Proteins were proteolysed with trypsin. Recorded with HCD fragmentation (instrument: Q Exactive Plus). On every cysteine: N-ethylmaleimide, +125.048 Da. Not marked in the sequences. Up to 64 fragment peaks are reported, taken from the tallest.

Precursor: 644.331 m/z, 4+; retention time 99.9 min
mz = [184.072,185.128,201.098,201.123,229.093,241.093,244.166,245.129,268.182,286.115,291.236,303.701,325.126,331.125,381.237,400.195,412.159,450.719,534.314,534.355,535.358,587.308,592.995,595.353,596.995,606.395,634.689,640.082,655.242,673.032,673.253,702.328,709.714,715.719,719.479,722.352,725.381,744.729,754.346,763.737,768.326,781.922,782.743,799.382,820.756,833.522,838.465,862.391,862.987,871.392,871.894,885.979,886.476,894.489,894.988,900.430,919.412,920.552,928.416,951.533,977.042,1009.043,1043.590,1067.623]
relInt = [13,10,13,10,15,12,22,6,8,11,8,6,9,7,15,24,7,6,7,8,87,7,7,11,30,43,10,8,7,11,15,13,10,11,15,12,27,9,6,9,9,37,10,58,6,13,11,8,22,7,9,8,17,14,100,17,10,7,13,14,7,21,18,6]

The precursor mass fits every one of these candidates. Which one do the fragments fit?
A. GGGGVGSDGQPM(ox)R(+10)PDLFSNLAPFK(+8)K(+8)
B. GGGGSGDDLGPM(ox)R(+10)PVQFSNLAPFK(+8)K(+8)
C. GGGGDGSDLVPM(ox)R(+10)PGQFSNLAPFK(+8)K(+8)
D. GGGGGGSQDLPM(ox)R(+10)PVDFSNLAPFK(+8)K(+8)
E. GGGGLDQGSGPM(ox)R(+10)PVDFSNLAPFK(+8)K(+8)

D

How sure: strong, 95%
Annotated peaks: 185.128 is LA internal, 201.098 is a4+, 229.093 is b4+, 245.129 is PF internal, 268.182 is y4++, 286.115 is b5+, 291.236 is y2+, 303.701 is y5++, 325.126 is b6-H2O+, 331.125 is SQD internal, 381.237 is PFK(+8) internal, 412.159 is b7-H2O+, 534.314 is y9++, 535.358 is y4+, 596.995 is y15+++, 606.395 is y5+, 634.689 is y16+++, 655.242 is b9-H2O+, 673.032 is y17+++, 673.253 is b9+, 715.719 is y18+++, 719.479 is y6+, 722.352 is PM(ox)R(+10)PVD internal, 744.729 is y19+++, 754.346 is b16++, 763.737 is y20+++, 768.326 is b10-H2O+, 782.743 is y21+++, 820.756 is y23+++, 833.522 is y7+, 862.391 is b18-H2O++, 862.987 is y15-CH4SO++, 871.392 is b18++, 871.894 is b18++ 13C, 885.979 is y15-H2O++, 886.476 is y15-NH3++, 894.988 is y15++, 919.412 is b19-H2O++, 920.552 is y8+, 928.416 is b19++, 951.533 is y16++, 977.042 is y17-CH4SO++, 1009.043 is y17++, 1067.623 is y9+